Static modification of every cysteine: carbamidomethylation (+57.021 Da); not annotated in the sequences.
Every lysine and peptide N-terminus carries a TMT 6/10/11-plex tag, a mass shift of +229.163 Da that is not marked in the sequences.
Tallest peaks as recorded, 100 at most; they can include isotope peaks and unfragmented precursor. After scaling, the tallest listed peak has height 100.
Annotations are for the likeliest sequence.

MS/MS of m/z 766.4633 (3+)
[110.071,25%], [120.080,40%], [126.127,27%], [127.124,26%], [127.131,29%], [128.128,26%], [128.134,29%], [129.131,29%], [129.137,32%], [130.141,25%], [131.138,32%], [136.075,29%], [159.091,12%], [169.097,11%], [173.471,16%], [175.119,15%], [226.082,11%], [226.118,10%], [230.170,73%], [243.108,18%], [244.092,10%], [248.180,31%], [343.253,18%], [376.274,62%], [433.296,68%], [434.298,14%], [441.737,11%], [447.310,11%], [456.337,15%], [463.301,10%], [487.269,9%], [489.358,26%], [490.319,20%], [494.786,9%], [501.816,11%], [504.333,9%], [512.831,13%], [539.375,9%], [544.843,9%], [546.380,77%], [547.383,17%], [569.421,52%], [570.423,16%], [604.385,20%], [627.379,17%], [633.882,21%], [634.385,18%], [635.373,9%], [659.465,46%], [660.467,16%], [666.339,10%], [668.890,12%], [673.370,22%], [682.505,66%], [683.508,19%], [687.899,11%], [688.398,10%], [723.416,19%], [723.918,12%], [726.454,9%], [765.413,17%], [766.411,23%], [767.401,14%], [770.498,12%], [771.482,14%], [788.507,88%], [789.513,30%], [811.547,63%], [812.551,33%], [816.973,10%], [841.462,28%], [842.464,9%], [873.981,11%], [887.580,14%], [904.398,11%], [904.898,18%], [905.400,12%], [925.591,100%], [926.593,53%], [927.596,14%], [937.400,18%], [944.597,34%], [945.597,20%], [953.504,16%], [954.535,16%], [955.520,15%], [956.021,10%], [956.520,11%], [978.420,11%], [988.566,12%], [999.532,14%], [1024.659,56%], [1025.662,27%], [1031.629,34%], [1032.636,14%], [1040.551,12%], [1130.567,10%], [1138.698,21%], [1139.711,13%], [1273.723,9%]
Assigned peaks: none
Putative peptide: unidentified
Observed mass: 2296.368 Da

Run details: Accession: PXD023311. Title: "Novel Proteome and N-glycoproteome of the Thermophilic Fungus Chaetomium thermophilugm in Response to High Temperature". Source organism: Thermochaetoides thermophila. Experimental condition: strain: CGMCC 3.17990; material: mycelium; medium: CCM medium; time: 3 days growth; temperature: 30, 50 and 55 °C mixed in one TMT set; fraction: 13. The protein sample was treated with trypsin for digestion. Spectra were recorded on Q Exactive Plus using HCD fragmentation.